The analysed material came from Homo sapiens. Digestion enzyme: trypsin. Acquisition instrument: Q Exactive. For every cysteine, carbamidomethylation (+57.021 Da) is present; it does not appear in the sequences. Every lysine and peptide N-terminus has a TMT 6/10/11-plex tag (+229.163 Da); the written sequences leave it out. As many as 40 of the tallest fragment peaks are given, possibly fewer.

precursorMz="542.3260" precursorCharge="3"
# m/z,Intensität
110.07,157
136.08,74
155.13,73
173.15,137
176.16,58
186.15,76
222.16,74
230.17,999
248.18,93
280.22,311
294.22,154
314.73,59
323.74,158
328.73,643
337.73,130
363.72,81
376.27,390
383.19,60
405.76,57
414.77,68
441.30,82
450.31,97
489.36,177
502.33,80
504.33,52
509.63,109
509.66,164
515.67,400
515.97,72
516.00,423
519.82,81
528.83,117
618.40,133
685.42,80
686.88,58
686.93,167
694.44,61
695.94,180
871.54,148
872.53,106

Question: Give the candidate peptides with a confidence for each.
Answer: KS[+79.9663]PGVEIK
Posterior probability: 99%

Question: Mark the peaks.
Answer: [(230.17, "cleaved tag"), (328.73, "b2-H3PO4^2"), (376.27, "y1"), (489.36, "y2"), (509.66, "precursor-H3PO4^3"), (294.22, "b1^2"), (871.54, "y6"), (618.40, "y3"), (519.82, "b6-H3PO4^2"), (383.19, "int PGVE"), (405.76, "b4-H3PO4^2")]

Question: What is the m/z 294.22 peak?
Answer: What appears at m/z 294.22 is b1^2, namely the first residue (K), charge 2+.

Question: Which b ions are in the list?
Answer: b1.